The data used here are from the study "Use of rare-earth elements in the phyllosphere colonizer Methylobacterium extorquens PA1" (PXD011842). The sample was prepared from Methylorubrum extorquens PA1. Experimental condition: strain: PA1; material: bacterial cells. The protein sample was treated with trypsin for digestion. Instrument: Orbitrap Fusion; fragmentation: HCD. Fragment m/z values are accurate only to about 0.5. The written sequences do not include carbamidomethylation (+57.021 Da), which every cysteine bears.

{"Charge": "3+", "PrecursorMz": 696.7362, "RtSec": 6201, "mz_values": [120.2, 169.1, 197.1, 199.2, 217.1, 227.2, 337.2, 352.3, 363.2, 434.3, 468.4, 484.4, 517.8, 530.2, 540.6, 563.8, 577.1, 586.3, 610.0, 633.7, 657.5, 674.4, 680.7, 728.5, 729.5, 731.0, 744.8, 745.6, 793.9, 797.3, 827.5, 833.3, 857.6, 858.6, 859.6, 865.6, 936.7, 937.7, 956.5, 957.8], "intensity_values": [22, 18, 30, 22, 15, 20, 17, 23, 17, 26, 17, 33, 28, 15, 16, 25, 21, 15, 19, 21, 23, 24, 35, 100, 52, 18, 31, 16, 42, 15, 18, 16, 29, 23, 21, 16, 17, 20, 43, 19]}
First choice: ILFEPPPAAPVVEPFPLVR, confident
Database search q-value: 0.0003
Ion assignments:
m/z 120.2: immonium F
m/z 199.2: a(2)+
m/z 227.2: b(2)+
m/z 484.4: y(4)+
m/z 577.1: y(10)++
m/z 680.7: b(13)++
m/z 728.5: y(6)+
m/z 744.8: y(14)++
m/z 793.9: y(15)++ or b(15)-H2O++
m/z 857.6: y(7)+
m/z 865.6: b(8)+
m/z 936.7: b(9)+
m/z 956.5: y(8)+
m/z 957.8: b(18)++